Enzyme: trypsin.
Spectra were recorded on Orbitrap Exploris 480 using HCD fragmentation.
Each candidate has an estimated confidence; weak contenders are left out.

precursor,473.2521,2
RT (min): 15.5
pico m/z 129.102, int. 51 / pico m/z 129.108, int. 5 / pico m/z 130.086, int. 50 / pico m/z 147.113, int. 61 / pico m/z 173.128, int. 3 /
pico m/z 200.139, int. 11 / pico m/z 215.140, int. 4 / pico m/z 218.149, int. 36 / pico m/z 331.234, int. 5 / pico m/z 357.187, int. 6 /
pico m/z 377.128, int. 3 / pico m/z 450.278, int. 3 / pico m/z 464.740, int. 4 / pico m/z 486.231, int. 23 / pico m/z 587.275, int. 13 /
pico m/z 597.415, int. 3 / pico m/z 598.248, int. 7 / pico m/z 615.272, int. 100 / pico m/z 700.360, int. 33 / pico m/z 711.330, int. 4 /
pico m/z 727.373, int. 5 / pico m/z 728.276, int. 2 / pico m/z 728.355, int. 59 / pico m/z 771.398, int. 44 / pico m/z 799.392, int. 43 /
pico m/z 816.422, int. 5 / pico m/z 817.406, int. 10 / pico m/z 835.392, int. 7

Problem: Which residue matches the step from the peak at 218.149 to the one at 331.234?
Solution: Spacing 113.085 -> leucine or isoleucine (L/I), residue mass 113.084.

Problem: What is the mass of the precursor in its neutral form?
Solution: 944.490 Da. Working: subtract the proton mass 1.00728 from the m/z, then multiply by 2.

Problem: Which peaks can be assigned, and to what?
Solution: 129.102 (y1-H2O) | 130.086 (y1-NH3) | 147.113 (y1) | 200.139 (y2-H2O) | 218.149 (y2) | 331.234 (y3) | 357.187 (b3) | 464.740 (parent-NH3^2) | 486.231 (b4) | 587.275 (a5) | 598.248 (b5-NH3) | 615.272 (b5) | 700.360 (a6) | 711.330 (b6-NH3) | 728.355 (b6) | 771.398 (a7) | 799.392 (b7)

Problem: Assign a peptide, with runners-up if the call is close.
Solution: REAEELAK, 0.98

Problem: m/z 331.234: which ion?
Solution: m/z 331.234 is assigned as y3, that is, the last 3 residues (LAK), charge 1+.